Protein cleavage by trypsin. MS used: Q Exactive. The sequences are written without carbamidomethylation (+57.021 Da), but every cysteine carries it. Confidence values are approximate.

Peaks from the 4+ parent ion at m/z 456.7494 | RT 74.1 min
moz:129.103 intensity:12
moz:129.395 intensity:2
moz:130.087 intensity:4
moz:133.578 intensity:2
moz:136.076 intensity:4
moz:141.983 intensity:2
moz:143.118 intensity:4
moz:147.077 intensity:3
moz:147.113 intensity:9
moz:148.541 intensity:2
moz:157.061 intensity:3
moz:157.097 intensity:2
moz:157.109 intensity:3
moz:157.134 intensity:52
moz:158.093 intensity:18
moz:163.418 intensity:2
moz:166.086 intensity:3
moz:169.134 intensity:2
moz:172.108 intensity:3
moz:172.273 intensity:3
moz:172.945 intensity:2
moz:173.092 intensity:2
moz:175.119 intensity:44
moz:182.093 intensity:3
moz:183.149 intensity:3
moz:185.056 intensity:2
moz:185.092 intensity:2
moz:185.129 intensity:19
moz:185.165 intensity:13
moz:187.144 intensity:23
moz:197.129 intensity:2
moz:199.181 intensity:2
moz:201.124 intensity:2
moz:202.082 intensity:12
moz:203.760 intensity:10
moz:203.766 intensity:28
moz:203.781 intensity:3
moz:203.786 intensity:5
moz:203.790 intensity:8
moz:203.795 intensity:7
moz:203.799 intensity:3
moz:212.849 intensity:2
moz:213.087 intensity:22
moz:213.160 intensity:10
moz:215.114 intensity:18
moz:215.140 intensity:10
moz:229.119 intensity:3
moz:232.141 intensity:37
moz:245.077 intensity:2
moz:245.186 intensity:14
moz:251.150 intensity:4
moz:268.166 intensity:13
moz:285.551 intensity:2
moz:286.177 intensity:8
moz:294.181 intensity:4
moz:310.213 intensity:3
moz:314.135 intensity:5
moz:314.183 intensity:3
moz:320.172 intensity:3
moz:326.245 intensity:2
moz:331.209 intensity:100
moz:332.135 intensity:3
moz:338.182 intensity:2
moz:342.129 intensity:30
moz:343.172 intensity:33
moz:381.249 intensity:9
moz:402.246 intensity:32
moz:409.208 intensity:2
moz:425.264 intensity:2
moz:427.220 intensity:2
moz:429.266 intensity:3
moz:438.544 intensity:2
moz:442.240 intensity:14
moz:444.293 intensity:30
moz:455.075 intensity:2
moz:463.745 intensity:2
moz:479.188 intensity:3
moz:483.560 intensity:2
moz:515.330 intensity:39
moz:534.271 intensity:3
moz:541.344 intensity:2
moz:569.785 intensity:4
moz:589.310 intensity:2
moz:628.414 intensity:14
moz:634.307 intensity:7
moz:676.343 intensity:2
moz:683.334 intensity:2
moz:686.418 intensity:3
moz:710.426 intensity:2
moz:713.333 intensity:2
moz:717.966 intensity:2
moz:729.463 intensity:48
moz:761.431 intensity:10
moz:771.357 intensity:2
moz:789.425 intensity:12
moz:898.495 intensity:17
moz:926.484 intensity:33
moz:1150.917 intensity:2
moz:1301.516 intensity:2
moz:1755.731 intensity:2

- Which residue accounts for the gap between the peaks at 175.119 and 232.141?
  The peaks are 57.022 apart, matching glycine (G) with residue mass 57.021.

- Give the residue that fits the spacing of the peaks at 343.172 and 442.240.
  Gap of 99.068 observed, consistent with residue mass 99.068 for valine (V).

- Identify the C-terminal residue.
  Arginine (R)

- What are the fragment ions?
  157.109 = y1-H2O, 158.093 = y1-NH3, 175.119 = y1, 215.114 = y2-NH3, 232.141 = y2, 314.183 = y3-NH3, 320.172 = int(SIH-H2O), 326.245 = int(LIV), 331.209 = y3, 338.182 = int(SIH), 342.129 = int(PDE), 343.172 = b3, 442.240 = b4, 444.293 = y4, 463.745 = b8++, 479.188 = int(HPDE), 569.785 = b10++, 589.310 = b5, 634.307 = b11++, 676.343 = b6, 686.418 = y6, 761.431 = a7, 789.425 = b7, 898.495 = y8, 926.484 = b8

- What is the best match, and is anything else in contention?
  RADVFSIHPDELIVGR, probability 0.99

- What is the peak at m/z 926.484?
  The m/z 926.484 peak is b8, meaning the first 8 residues (RADVFSIH), charge 1+.

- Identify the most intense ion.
  At m/z 331.209 the ion is y3, which denotes the last 3 residues (VGR), charge 1+.

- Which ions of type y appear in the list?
  y1, y2, y3, y4, y6 and y8.